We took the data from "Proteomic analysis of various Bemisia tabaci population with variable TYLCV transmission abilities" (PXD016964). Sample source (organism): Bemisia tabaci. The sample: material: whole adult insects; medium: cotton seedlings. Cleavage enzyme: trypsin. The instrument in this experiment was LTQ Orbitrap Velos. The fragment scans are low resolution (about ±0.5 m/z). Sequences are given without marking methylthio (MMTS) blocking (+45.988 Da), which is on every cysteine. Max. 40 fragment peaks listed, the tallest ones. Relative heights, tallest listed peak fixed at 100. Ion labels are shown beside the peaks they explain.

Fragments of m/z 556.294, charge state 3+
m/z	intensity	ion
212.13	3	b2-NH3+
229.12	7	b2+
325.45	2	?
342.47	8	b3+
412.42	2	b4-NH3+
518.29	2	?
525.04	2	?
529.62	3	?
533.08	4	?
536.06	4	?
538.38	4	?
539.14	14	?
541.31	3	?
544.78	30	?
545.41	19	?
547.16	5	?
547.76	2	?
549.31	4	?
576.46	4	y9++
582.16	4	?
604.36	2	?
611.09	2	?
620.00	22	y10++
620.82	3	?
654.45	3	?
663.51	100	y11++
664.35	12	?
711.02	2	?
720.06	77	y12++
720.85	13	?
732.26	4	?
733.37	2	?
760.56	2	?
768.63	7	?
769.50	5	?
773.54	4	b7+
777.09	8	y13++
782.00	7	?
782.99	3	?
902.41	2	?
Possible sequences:
1) NNISSEQIETIYKK - 0.99
Mods: none | Molecular formula: C72H119N19O26 | Explained intensity: 57% | Source protein: Large ribosomal subunit protein uL18 (BEMITA_LOCUS7033, A0A9P0G4Y8) | Residues: 229-242 | Species: Bemisia tabaci | Observed mass: 1665.860 Da | Order taken from the database: E6-Q7, I8-K14